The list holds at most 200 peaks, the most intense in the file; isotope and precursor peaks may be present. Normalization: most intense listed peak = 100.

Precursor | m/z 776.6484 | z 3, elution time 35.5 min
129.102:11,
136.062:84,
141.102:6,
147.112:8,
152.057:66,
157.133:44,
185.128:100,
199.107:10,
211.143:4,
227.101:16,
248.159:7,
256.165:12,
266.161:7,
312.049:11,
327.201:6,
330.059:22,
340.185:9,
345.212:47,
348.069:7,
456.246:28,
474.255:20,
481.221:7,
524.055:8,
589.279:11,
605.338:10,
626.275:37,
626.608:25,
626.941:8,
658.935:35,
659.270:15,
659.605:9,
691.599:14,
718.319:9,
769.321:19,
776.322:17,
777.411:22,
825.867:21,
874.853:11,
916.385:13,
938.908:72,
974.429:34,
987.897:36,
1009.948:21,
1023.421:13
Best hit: IAAPELHKGDS[Phospho]DS[Phospho]EEDEPTK (99%)
Modified residues: phosphorylation on S11 and phosphorylation on S13
Formula: C90H144N24O44P2
Cleavages seen: 8 of 19
Organism: Homo sapiens
Neutral mass: 2326.923 Da
Residues whose order the peaks leave open: I1-A2, P4-E14
Ions assigned:
y1-H2O	129.102
y1	147.112
a2	157.133
b2	185.128
internal-PT	199.107
internal-PE	227.101
y2	248.159
b3	256.165
internal-HK	266.161
y3-H2O	327.201
internal-PEL	340.185
y3	345.212
y4-H2O	456.246
y4	474.255
y5	589.279
internal-PELHK	605.338
y6	718.319
y15-H3PO4++	874.853
y8-H3PO4	916.385
y17-H3PO4++	987.897
y18-H3PO4++	1023.421

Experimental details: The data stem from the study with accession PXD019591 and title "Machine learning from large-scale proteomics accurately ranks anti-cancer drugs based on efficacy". This sample is of Homo sapiens origin. Recorded for this sample: material: cancer cell line. Cleavage enzyme: trypsin. Mass spectrometer used: Q Exactive Plus.